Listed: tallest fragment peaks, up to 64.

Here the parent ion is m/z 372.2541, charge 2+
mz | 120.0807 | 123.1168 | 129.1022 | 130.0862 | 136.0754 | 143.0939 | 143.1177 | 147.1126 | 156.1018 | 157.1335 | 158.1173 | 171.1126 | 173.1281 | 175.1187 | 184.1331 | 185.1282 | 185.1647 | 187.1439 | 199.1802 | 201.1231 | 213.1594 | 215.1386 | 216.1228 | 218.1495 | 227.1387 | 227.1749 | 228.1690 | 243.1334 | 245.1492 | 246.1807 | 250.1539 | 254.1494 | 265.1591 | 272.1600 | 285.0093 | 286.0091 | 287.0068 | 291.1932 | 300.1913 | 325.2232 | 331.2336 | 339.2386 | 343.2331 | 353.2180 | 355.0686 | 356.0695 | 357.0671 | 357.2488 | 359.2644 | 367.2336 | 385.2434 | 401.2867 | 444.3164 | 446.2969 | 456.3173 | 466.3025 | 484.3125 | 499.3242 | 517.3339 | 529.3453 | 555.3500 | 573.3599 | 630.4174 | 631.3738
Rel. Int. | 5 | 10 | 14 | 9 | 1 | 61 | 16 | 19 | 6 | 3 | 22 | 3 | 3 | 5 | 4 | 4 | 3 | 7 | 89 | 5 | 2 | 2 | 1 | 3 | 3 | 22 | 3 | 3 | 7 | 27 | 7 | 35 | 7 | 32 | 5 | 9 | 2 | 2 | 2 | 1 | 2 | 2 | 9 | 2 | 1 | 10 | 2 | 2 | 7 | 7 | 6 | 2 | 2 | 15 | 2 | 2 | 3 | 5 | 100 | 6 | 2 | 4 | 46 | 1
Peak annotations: y1 = 147.1126, y2 = 246.1807, y3 = 359.2644, y4 = 446.2969, y5 = 517.3339, y6 = 630.4174, b2 = 227.1749, b4 = 385.2434, y1-H2O = 129.1022, y1-NH3 = 130.0862, y2-H2O = 228.1690, y4-NH3 2+ = 215.1386, y5-H2O = 499.3242, b4-H2O = 367.2336, a2 = 199.1802, a4 = 357.2488, int LA-CO = 157.1335, int SL-CO = 173.1281, int LA = 185.1282, int LV-CO = 185.1647, int SL = 201.1231, int LV = 213.1594, int LAS-H2O = 254.1494, int LAS = 272.1600, int SLV = 300.1913
Peptide matches:
- LLASLVK, 99%
Modifications: none; Molecular formula: C35H66N8O9; Error: -2.2 ppm; Matched intensity: 66%; Bond coverage: 6 of 6; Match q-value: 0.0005; Taxon: Homo sapiens; Observed mass: 742.494 Da; Stretches of unproven order: none

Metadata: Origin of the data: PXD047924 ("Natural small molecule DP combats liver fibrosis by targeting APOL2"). The specimen is from Homo sapiens. Sample conditions: strain: LX-2; material: hepatic stellate cell lysate (in vitro labeling); comparison: 10 µM DP-PT probe versus 10 µM DP-PT probe plus 50 µM DP. Enzyme: trypsin. Spectra were recorded on Q Exactive using HCD fragmentation.